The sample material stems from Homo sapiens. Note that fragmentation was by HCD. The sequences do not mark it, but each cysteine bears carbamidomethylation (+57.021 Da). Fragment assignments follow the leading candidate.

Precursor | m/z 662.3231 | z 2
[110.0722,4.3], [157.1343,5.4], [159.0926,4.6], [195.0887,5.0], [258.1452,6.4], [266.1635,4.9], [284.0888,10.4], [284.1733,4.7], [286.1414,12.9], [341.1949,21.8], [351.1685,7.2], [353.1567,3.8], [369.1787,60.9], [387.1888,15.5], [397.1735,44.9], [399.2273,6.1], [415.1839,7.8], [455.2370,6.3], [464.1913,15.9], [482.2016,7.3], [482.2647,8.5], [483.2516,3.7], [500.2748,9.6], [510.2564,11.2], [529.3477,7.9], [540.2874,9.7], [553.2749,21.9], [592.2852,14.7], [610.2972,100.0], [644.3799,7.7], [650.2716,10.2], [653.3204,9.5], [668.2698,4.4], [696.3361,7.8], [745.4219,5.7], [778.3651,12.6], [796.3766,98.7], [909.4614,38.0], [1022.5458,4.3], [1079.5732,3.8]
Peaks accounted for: y2+ 284.17, y3+ 341.19, y5+ 553.27, y6+ 610.30, y7+ 796.38, y8+ 909.46, y8++ 455.24, y9+ 1022.55, y10+ 1079.57, y10++ 540.29, b4+ 415.18, y2-H2O+ 266.16, y6-H2O+ 592.29, y7-H2O+ 778.37, b3-H2O+ 284.09, b4-H2O+ 397.17, b5-H2O+ 510.26, b6-H2O+ 696.34, a4+ 387.19, parent-H2O++ 653.32, int(GH) 195.09, int(N[+0.9840]GL) 286.14, int(N[+0.9840]GLL) 399.23, Imm-H 110.07, Imm-W 159.09
Call: EN[+0.9840]GLLWGPDGHK
Est. probability: 0.99
PTMs: deamidation on N2
Calculated mass: 1322.6255 Da
Mass error: +4.6 ppm
Bonds covered: 8 of 11
Protein: KN motif and ankyrin repeat domain-containing protein 4 (KANK4, Q5T7N3)
Position in protein: 451-462
Protein's organism: Homo sapiens
Neutral mass: 1322.632 Da